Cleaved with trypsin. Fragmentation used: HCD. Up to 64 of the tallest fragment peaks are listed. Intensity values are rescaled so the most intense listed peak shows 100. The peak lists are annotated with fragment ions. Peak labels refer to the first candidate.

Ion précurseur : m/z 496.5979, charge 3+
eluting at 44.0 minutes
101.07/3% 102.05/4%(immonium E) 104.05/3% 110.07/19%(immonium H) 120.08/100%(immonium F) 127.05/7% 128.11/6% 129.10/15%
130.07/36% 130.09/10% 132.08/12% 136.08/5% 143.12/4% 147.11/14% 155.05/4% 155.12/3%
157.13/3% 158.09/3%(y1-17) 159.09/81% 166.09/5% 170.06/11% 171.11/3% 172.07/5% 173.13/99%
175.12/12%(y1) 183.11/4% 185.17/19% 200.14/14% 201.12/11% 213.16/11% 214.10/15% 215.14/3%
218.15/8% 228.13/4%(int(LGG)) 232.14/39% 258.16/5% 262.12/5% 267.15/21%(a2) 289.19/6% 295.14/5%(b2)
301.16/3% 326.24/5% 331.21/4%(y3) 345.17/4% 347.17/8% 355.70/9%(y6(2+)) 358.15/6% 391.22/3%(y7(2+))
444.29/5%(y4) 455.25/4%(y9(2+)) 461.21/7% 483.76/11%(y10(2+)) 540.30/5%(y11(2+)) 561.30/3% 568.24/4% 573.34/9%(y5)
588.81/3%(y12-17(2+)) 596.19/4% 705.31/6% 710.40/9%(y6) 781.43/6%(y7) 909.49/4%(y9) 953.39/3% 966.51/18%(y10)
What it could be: {"FFNLGGAAHEIGVR": "99%"}
Elemental formula: C68H102N20O18
Theoretical neutral mass: 1486.7681 Da
Bond coverage: 10 of 13
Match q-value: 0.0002
Precursor neutral mass: 1486.772 Da